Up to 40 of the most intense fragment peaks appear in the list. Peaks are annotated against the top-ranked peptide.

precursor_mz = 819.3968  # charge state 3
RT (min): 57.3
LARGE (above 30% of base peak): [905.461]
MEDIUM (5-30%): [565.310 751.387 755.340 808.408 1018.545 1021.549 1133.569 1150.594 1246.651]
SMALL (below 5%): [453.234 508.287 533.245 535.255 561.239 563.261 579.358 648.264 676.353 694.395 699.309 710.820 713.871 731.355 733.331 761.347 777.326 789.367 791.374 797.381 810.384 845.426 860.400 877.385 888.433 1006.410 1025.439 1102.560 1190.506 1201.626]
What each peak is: 508.29: y4; 565.31: y5; 751.39: y6; 808.41: y7; 905.46: y8; 453.23: y8(2+); 1018.55: y9; 1133.57: y10; 1246.65: y11; 563.26: b5; 676.35: b6; 791.37: b7; 1025.44: b9; 888.43: y8-NH3; 860.40: b8-H2O
Peptide call: LAAC(+57.02)FLDSM(+15.99)ANLDLPGWGYGIR 99%
Mods: carbamidomethylation on C4 and oxidation on M9 | Error: +0.9 ppm | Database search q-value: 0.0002 | Protein: Alpha-1,4 glucan phosphorylase (PPAR00522_LOCUS10682, A0A7S0V133) | Location: 173-194

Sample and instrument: The biological source of the sample is Polytomella sp. SAG 198.80. Recorded for this sample: strain: SAG 198.80; material: cells; medium: HBP medium with butyrate (1 gC/L); time: exponential growth phase. Proteolysis: trypsin. The mass spectrometer was Q Exactive HF.